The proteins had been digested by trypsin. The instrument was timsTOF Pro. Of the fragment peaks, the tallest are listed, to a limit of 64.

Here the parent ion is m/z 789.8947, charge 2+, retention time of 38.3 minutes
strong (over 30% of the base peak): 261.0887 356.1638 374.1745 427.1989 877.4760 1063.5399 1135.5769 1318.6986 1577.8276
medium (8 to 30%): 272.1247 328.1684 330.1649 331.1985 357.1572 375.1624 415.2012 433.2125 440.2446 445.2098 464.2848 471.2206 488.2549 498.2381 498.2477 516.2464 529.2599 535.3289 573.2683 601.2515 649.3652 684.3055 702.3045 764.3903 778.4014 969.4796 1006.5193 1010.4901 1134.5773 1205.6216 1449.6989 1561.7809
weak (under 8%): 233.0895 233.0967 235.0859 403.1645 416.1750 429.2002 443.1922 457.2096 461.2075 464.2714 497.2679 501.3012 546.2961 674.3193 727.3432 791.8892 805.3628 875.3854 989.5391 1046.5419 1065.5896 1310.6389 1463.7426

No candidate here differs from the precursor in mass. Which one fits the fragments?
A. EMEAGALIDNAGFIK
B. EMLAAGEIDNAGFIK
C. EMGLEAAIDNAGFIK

B - EMLAAGEIDNAGFIK.

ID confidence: firm
Matched peaks: 233.0967 is a2 | 261.0887 is b2 | 356.1638 is b3-H2O | 374.1745 is b3 | 427.1989 is b4-H2O | 445.2098 is b4 | 464.2848 is y4 | 488.2549 is a5 | 498.2381 is b5-H2O | 516.2464 is b5 | 535.3289 is y5 | 573.2683 is b6 | 649.3652 is y6 | 674.3193 is a7 | 684.3055 is b7-H2O | 702.3045 is b7 | 764.3903 is y7 | 877.4760 is y8 | 1006.5193 is y9 | 1063.5399 is y10 | 1134.5773 is y11 | 1205.6216 is y12 | 1318.6986 is y13